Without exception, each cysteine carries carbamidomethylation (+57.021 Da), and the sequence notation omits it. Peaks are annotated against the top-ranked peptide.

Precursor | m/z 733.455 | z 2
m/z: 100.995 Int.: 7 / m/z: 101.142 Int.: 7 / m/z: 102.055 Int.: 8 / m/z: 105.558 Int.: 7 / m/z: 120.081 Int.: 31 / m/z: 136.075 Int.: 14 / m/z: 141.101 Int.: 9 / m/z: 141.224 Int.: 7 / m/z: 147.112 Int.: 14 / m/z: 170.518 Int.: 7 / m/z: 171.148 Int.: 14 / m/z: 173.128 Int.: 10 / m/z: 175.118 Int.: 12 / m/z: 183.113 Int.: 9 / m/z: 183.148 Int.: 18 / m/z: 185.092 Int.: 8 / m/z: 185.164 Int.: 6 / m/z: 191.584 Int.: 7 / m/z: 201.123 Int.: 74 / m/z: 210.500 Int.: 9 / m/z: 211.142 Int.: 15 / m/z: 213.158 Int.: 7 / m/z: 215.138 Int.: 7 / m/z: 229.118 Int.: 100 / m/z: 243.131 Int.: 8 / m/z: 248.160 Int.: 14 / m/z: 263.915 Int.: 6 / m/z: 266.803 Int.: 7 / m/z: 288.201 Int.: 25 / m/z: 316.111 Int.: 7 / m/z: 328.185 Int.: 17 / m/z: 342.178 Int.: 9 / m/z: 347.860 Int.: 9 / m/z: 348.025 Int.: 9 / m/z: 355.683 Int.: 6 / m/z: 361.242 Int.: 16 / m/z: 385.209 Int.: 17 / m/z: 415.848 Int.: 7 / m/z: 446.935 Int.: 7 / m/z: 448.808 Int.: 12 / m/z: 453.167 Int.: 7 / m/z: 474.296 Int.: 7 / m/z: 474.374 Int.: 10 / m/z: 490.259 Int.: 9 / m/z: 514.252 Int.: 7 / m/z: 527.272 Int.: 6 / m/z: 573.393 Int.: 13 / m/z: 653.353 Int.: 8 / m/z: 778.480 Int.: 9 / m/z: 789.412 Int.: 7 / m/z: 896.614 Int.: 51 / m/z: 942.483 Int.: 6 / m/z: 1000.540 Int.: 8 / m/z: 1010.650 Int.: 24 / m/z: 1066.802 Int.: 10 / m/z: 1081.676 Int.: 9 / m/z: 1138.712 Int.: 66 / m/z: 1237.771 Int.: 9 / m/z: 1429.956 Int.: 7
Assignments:
  147.11 y1
  248.16 y2
  361.24 y3
  573.39 y5
  896.61 y8
  448.81 y8^2
  1010.65 y9
  1081.68 y10
  1138.71 y11
  1237.77 y12
  229.12 b2
  328.19 b3
  385.21 b4
  201.12 a2
  183.15 int(PI-CO)
  185.16 int(LV-CO)
  211.14 int(PI)
  213.16 int(LV)
  215.14 int(LT)
  342.18 int(VGAN)
Best hit: DLVGANPIILVLTK
How sure: near certain
Molecular formula: C68H120N16O19
Intensity explained: 58%
Cleavages seen: 9 of 13
Residues the ladder does not order: D1-L2, P7-I9, L10-V11

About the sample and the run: The sample is from Marchantia polymorpha. Proteolysis was carried out with trypsin. These are HCD spectra acquired on Q Exactive Plus.